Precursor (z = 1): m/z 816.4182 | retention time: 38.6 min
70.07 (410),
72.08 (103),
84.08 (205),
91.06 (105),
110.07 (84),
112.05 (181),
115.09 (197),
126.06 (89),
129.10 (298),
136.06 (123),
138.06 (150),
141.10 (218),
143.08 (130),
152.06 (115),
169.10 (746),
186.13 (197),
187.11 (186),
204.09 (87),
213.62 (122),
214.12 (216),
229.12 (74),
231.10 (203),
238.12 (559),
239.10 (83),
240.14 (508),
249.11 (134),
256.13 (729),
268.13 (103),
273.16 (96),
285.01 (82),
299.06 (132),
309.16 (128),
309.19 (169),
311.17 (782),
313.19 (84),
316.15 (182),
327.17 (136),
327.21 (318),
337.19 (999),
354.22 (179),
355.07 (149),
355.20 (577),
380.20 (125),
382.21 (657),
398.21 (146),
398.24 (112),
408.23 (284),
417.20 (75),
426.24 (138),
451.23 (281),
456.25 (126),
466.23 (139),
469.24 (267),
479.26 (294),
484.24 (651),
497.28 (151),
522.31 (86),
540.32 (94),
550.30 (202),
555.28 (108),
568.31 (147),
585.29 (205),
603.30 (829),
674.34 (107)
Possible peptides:
* AAAPASVET, 99%
Elemental formula: C34H57N9O14
Intensity explained: 56%
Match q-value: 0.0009
Neutral mass: 815.411 Da
Order taken from the database: E8-T9
Peaks accounted for: 603.30 y_6, 311.17 b_4, 256.13 int PAS, 382.21 b_5, 484.24 int PASVE, 355.20 int PASV, 238.12 int PAS-H2O, 240.14 int AAP, 70.07 imm(P), 451.23 b_6-H2O, 469.24 b_6, 214.12 b_3, 585.29 y_6-H2O, 231.10 y_2-H2O, 550.30 b_7-H2O, 115.09 a_2, 186.13 a_3, 316.15 int SVE, 354.22 a_5, 568.31 b_7, 327.17 int APAS, 249.11 y_2, 143.08 b_2, 674.34 y_7, 72.08 imm(V), 540.32 a_7, 417.20 y_4-H2O

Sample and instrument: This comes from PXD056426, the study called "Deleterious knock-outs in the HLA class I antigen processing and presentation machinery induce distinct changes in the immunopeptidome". Sample: Homo sapiens. Sample conditions: strain: HAP1; material: cultured cells; extract: HLA class I immunopeptides (W6/32 immunoprecipitation). These peptides were analyzed without prior protease digestion. Instrument: Q Exactive HF; fragmentation: HCD.